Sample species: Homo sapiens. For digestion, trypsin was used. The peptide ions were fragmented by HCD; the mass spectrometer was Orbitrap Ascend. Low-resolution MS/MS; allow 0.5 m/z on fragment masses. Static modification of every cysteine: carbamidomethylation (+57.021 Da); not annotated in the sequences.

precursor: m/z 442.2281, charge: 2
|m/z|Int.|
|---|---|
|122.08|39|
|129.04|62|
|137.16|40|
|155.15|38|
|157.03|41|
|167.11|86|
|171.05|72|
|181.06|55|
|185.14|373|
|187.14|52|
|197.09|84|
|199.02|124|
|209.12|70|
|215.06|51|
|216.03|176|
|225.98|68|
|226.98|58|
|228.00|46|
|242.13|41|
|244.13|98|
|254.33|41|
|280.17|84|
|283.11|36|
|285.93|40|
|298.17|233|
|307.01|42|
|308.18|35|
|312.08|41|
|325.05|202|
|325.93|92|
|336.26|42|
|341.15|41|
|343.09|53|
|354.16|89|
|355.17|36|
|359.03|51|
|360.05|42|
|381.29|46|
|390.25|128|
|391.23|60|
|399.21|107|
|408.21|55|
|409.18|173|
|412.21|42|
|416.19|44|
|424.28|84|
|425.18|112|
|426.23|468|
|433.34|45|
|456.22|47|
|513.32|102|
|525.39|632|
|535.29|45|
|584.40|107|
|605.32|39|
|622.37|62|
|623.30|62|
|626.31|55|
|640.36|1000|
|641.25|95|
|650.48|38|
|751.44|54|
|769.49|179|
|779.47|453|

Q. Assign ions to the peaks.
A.
185.14  y1 +R(+10)
298.17  y2 +L
426.23  y3 +Q
525.39  y4 +V
640.36  y5 +D
769.49  y6 +E
244.13  b2 +NE
167.11  y1-H2O
280.17  y2-H2O
409.18  y3-NH3
622.37  y5-H2O
751.44  y6-H2O
341.15  b3-H2O
216.03  a2
641.25  y5 isotope

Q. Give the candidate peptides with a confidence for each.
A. {"NEDVQLR(+10)": "near certain, 99%"}

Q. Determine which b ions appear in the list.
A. b2.

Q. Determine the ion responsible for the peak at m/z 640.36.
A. m/z 640.36 is assigned as y5, that is, the last 5 residues (DVQLR), charge 1+.